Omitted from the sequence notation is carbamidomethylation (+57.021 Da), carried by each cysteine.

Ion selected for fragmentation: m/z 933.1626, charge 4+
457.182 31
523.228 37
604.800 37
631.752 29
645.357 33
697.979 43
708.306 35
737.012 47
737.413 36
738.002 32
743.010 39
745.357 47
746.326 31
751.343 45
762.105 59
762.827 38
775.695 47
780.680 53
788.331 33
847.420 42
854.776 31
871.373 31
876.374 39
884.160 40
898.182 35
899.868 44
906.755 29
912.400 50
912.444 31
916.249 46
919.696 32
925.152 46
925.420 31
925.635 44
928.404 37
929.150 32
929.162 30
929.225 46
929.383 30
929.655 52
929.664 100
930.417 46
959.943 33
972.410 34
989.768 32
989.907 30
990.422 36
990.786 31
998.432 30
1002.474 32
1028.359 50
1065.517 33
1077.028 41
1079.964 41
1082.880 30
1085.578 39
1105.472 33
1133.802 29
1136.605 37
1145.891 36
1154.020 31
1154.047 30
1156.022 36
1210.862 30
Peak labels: no assignments
Candidate: no peptide assigned
Observed mass: 3728.621 Da

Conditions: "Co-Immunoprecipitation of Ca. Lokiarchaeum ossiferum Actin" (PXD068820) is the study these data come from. In terms of species, the sample is from Candidatus Lokiarchaeum ossiferum. Conditions of this sample: material: formaldehyde-crosslinked cell lysate; treatment: anti-Lokiactin antibody pull-down; extract: immunoprecipitation, on-bead digest. Proteins were cut into peptides with trypsin. MS used: timsTOF HT.